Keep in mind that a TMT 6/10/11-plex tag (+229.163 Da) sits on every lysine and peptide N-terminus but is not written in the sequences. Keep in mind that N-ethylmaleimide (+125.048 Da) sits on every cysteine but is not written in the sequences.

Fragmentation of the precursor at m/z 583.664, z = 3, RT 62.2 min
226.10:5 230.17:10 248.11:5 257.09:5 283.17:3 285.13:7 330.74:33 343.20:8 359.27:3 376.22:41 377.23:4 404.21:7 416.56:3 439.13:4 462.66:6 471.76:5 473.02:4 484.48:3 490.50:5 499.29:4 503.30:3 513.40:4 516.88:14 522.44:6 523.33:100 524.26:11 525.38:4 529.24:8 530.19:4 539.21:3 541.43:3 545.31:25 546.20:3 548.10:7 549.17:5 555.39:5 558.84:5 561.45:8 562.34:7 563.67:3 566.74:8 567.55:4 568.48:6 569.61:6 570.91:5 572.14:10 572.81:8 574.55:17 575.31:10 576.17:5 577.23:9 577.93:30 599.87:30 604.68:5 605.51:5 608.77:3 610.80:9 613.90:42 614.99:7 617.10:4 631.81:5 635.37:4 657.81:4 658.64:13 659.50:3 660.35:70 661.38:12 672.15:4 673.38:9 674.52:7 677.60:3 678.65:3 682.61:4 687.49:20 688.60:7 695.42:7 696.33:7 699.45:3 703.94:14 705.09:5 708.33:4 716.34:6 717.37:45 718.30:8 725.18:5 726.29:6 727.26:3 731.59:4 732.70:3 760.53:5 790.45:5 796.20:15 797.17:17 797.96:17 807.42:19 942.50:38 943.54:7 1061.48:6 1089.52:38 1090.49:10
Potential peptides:
1) LWMGPQFHFK [0.99]
PTMs: only the fixed ones | Chemical formula: C80[13C]8H127N17[15N]2O16S | Stretches of unproven order: M3-G4, P5-Q6, F7-H8
Fragment ions:
  376.22 y1
  523.33 y2
  807.42 y4
  516.88 y6++
  610.80 y8++
  703.94 y9++
  343.20 b1
  529.24 b2
  717.37 b4
  942.50 b6
  613.90 b8++
  687.49 b9++
  790.45 y4-NH3
  330.74 y3++ or b3++
  545.31 y7++ or b7++
  660.35 y3 or b3
  1089.52 y7 or b7
  577.93 prec-H2O+++
  377.23 y1 iso1
  524.26 y2 iso1
  530.19 b2 iso1
  718.30 b4 iso1
  943.54 b6 iso1

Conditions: The sample under study is from Mus musculus. enzyme=trypsin. Fragment spectra were generated by CID and measured on LTQ Orbitrap Velos. MS2 resolution: low (0.5 m/z tolerance).